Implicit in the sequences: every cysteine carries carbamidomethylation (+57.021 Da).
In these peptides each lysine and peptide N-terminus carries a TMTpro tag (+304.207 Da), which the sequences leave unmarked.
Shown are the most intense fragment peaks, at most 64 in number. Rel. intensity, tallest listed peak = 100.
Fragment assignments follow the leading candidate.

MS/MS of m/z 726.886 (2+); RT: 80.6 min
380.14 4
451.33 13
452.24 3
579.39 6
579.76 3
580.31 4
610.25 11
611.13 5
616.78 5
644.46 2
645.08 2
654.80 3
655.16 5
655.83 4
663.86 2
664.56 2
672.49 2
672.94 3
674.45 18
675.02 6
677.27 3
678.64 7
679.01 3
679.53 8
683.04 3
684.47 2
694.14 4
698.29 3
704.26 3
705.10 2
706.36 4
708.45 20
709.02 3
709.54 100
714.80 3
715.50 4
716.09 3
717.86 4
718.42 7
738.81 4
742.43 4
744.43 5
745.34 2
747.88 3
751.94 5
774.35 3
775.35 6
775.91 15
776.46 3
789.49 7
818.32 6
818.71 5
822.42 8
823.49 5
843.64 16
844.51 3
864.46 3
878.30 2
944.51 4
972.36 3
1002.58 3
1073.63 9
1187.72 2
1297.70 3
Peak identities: 380.14: y3 +NCS; 610.25: y5 +TE; 709.54: y6 +V; 822.42: y7 +I; 843.64: b5; 1073.63: b7 +TE; 1187.72: b8 +N; 611.13: y5 13C; 823.49: y7 13C; 844.51: b5 13C
Sequence: LVNIVTENCS [0.99]
PTMs: only the fixed ones
Formula: C55[13C]7H106N14[15N]2O21S
Calculated monoisotopic mass: 1451.7615 Da
Intensity explained: 38%
Cleavages seen: 5 of 9
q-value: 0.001
Source protein: Deubiquitinase OTUD6B (OTUD6B, Q8N6M0)
Protein positions: 284-293
Organism: Homo sapiens
Stretches of unproven order: L1-N3, T6-E7, C9-S10

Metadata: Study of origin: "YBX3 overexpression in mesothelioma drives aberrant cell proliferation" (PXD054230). Source species: Homo sapiens. The study examines changes in RNA-binding proteins in malignant pleural mesothelioma using orthogonal organic phase separation (OOPS). Interfaces (RNA-bound proteins) and inputs (total proteome) of three patient-derived mesothelioma cell lines and healthy primary control cells grown under standard conditions were TMT-multiplexed and analysed, with each deposited result covering all cell lines. Sample details: material: cultured cells; mixed conditions: mesothelioma patient-derived cell lines 7T, 8T, 13T and healthy primary control cells. Cleaved with trypsin. MS/MS on Orbitrap Fusion Lumos, fragmentation by CID. Fragment m/z values are accurate only to about 0.5.